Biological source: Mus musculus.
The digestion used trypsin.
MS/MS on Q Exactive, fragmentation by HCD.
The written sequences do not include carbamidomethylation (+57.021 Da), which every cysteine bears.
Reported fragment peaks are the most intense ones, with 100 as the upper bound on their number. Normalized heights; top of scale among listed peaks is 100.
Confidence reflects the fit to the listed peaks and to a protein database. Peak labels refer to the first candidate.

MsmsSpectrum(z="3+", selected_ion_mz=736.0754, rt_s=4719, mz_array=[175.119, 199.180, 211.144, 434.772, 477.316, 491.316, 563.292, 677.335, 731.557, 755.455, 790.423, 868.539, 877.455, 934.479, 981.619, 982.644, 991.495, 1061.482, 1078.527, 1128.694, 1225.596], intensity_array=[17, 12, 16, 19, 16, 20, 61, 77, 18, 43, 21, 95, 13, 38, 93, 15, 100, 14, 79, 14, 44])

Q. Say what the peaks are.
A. 175.12: y1, 211.14: int PL, 434.77: b7++, 491.32: b8++, 563.29: y4, 677.34: y5, 755.46: b6, 790.42: y6, 868.54: b7, 877.46: y7, 934.48: y8, 981.62: b8, 991.50: y9, 1078.53: y10, 1128.69: b9, 1225.60: y11

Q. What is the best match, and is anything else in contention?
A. FQRPLLLLFSGGSINPQYR
Reliability: 99%

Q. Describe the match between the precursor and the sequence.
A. m/z (calc) = 736.0759; error = -0.7 ppm.